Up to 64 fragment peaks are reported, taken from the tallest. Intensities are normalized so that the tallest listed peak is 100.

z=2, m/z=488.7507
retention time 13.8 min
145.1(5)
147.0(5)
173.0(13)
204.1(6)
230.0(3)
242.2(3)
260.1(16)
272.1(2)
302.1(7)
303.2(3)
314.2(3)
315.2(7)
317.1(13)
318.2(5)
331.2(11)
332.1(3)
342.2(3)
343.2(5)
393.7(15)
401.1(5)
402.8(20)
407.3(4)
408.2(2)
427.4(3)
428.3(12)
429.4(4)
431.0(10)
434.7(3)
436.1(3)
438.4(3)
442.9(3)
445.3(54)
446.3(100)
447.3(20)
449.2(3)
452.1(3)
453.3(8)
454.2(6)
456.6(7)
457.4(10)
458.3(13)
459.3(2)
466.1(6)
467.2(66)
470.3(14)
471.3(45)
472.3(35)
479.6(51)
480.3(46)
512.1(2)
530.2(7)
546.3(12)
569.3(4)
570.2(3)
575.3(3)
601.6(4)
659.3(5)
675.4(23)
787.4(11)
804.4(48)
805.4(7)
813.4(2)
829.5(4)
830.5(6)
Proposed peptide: TAEEVEK[+43.0058]K
Reliability: 90%
Competing matches: none in contention
Mods: carbamylation on K7 | Calculated monoisotopic mass: 975.4873 Da | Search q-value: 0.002 | Species: Bacillus subtilis | Order taken from the database: T1-A2
What each peak is: 145.1 [a2], 147.0 [y1], 173.0 [b2], 302.1 [b3], 318.2 [y2], 393.7 [y6-H2O++], 402.8 [y6++], 447.3 [y3], 479.6 [p-H2O++], 530.2 [b5], 546.3 [y4], 659.3 [b6], 675.4 [y5], 787.4 [y6-NH3], 804.4 [y6], 805.4 [y6 isotope], 813.4 [b7-NH3], 830.5 [b7]

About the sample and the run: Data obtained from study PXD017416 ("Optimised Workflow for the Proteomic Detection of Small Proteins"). The sample is from Bacillus subtilis subsp. subtilis str. 168. Sample details: strain: 168 trp+; material: cells; extract: Lys-C digest; method: LTQ Orbitrap Elite, CID. Frag. method: CID. Low-resolution MS/MS; allow 0.5 m/z on fragment masses.